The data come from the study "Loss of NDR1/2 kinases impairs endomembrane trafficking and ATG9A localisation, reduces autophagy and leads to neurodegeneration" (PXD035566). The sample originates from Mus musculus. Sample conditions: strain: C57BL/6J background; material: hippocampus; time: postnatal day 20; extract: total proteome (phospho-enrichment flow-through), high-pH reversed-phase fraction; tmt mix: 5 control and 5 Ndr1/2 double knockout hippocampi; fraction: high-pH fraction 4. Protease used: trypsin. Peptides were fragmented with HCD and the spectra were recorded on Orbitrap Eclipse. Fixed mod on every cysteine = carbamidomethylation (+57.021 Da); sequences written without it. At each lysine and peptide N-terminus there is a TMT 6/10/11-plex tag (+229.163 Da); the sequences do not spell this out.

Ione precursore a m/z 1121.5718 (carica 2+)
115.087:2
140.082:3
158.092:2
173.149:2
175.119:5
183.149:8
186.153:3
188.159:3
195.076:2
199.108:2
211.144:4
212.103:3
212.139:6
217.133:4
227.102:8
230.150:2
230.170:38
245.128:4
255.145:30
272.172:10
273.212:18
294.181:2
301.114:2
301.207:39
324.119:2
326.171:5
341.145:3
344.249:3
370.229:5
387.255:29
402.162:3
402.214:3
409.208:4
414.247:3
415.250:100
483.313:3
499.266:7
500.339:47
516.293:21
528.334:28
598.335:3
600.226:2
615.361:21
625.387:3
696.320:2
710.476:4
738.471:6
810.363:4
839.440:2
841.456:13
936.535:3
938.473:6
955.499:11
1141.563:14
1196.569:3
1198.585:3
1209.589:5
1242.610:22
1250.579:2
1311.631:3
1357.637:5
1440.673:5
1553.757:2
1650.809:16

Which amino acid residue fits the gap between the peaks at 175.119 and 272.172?
Gap: 97.053 | Match: proline (P) | Residue mass: 97.053

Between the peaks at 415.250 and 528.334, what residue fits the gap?
The two peaks differ by 113.084; this matches leucine or isoleucine (L/I), residue mass 113.084.

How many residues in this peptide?
It contains 18 residues.

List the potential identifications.
ANIPIM[Oxidation]DTGENPEVPFPR 0.99

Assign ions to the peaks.
158.092 [y1-NH3]; 175.119 [y1]; 183.149 [int. IP-CO]; 199.108 [int. PE-CO]; 211.144 [int. IP]; 212.103 [int. NP]; 217.133 [int. PF-CO]; 227.102 [int. PE]; 230.170 [intact tag]; 245.128 [int. PF]; 255.145 [y2-NH3]; 272.172 [y2]; 273.212 [a1]; 301.114 [int. GEN]; 301.207 [b1]; 326.171 [int. PEV]; 341.145 [int. ENP]; 387.255 [a2]; 402.162 [int. TGEN]; 402.214 [y3-NH3]; 415.250 [b2]; 499.266 [y4-NH3]; 500.339 [a3]; 516.293 [y4]; 528.334 [b3]; 598.335 [y5-NH3]; 615.361 [y5]; 625.387 [b4]; 710.476 [a5]; 738.471 [b5]; 841.456 [y7]; 936.535 [b7-CH4SO]; 938.473 [y8-NH3]; 955.499 [y8]; 1141.563 [y10]; 1242.610 [y11]; 1357.637 [y12]; 1440.673 [y13-CH4SO]; 1553.757 [y14-CH4SO]; 1650.809 [y15-CH4SO]

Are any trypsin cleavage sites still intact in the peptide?
No missed cleavages.

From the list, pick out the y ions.
y1, y2, y4, y5, y7, y8, y10, y11 and y12.